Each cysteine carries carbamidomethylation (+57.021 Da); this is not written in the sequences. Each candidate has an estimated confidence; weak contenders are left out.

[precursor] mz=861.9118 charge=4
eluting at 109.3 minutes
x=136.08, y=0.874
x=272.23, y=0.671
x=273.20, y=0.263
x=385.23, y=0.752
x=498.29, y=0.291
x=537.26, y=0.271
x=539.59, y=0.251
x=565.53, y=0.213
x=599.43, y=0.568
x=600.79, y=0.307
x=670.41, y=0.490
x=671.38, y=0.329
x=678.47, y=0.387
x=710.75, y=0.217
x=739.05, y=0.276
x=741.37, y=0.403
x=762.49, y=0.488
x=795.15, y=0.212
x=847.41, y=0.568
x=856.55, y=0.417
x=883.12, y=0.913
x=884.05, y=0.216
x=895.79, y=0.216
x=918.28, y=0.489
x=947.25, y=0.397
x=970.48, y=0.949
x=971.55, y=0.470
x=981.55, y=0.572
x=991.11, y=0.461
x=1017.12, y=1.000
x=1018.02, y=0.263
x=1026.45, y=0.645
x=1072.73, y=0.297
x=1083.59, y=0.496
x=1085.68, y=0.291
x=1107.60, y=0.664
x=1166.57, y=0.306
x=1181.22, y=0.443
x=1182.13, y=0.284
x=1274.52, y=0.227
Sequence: AFQMDYYYTPLMIGAAGSAYM[Oxidation]INDAATILPR
Assignment confidence: 0.55
Close rivals: AFQMDYYYTPLM[Oxidation]IGAAGSAYMINDAATILPR (confidence 0.25); AFQM[Oxidation]DYYYTPLMIGAAGSAYMINDAATILPR (confidence 0.10)
Precursor neutral mass: 3443.618 Da
Fragment assignments, taking the likeliest candidate: 970.48 y9 | 136.08 immonium Y | 385.23 y3 | 272.23 y2 | 1026.45 y20++ or b19++ | 599.43 y5 | 1083.59 y10 | 670.41 y6 | 971.55 y9 M+1 | 991.11 b18++ | 856.55 y8 | 741.37 y7 | 947.25 b17++ | 498.29 y4

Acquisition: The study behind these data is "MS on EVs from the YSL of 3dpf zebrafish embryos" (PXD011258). The sample material stems from Danio rerio. The sample: material: extracellular vesicles. Digestion enzyme: trypsin. The instrument was LTQ Orbitrap, and the fragmentation method was HCD. Low-resolution MS/MS; allow 0.5 m/z on fragment masses.